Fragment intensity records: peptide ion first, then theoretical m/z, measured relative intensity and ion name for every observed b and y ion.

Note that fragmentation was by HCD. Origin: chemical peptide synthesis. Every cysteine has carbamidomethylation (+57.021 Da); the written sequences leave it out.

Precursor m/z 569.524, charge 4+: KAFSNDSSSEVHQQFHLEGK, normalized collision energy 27
200.139	91	b2
204.134	212	y2
332.158	121	b6(2+)
333.177	121	y3
347.208	91	b3
375.193	91	y9(3+)
375.674	91	b7(2+)
408.216	121	y10(3+)
434.240	61	b4
446.261	121	y4
480.241	151	y12(3+)
509.251	151	y13(3+)
538.262	151	y14(3+)
548.283	151	b5
562.286	394	y9(2+)
583.320	91	y5
611.820	272	y10(2+)
645.291	30	b12(2+)
663.310	515	b6
676.341	242	y11(2+)
691.320	151	b18(3+)
692.652	91	y18(3+)
716.331	121	y19(3+)
719.857	757	y12(2+)
730.388	61	y6
750.342	121	b7
763.373	999	y13(2+)
806.889	454	y14(2+)
864.403	182	y15(2+)
921.424	121	y16(2+)
964.940	182	y17(2+)
986.505	61	y8
1053.448	91	b10
1123.564	61	y9

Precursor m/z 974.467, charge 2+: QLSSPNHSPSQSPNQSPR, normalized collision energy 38
175.119	20	y1
242.150	30	b2
272.172	70	y2
416.214	30	b4
549.270	30	y10(2+)
661.316	40	y12(2+)
698.358	190	y6
766.864	30	y14(2+)
785.390	140	y7
913.449	40	y8
1000.481	80	y9
1097.533	999	y10
1184.565	460	y11
1321.624	90	y12
1532.720	40	y14

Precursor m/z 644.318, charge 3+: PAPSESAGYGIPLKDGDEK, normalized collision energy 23
169.097	266	b2
276.155	106	y2
448.204	21	y4
451.235	96	y8(2+)
482.225	11	b5
646.330	21	y12(2+)
725.365	43	y14(2+)
742.375	11	b15(2+)
789.886	32	y15(2+)
828.399	128	b17(2+)
833.402	53	y16(2+)
881.928	999	y17(2+)
901.463	138	y8
1030.484	32	b11

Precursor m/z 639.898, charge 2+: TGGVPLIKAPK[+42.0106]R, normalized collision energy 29
159.076	20	b2
175.119	30	y1
216.098	220	b3
315.166	110	b4
377.750	30	y6(2+)
434.292	20	y7(2+)
442.277	80	y3
482.819	999	y8(2+)
513.314	150	y4
525.303	30	b6
532.353	20	y9(2+)
560.864	30	y10(2+)
589.374	10	y11(2+)
638.387	40	b7
641.409	240	y5
754.493	120	y6
837.519	20	b9
867.577	40	y7
964.630	629	y8

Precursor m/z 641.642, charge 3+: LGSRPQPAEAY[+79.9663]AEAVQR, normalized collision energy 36
171.113	70	b2
175.119	270	y1
303.178	260	y2
320.182	240	b6(2+)
368.709	170	b7(2+)
402.246	240	y3
404.227	140	b8(2+)
414.246	200	b4
468.749	130	b9(2+)
473.283	669	y4
494.218	50	y8(2+)
504.267	100	b10(2+)
511.299	70	b5
602.326	440	y5
625.782	60	b11(2+)
639.357	999	b6
642.785	50	y11(2+)
673.363	779	y6
807.447	330	b8
876.907	50	y15(2+)
905.418	180	y16(2+)
916.392	509	y7
936.490	410	b9
987.430	430	y8
1007.527	160	b10
1116.472	70	y9
1187.509	90	y10
1250.557	10	b11
1284.562	30	y11

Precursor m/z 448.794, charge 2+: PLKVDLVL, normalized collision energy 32
132.102	709	y1
211.144	200	b2
231.170	200	y2
277.171	150	b5(2+)
333.713	320	b6(2+)
339.239	230	b3
438.307	170	b4
553.334	440	b5
666.419	999	b6
686.445	50	y6
765.487	250	b7
799.529	60	y7

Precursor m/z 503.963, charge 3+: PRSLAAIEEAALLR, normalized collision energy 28
175.119	100	y1
236.666	10	y4(2+)
263.161	10	b5(2+)
272.184	30	y5(2+)
288.203	200	y2
298.679	90	b6(2+)
355.221	60	b7(2+)
401.227	10	y7(2+)
401.287	250	y3
419.743	130	b8(2+)
454.277	20	b4
472.324	460	y4
484.264	140	b9(2+)
519.783	30	b10(2+)
525.314	120	b5
543.361	509	y5
555.301	10	b11(2+)
596.352	999	b6
672.404	470	y6
709.436	430	b7
801.446	380	y7
838.478	180	b8
914.531	20	y8
967.521	50	b9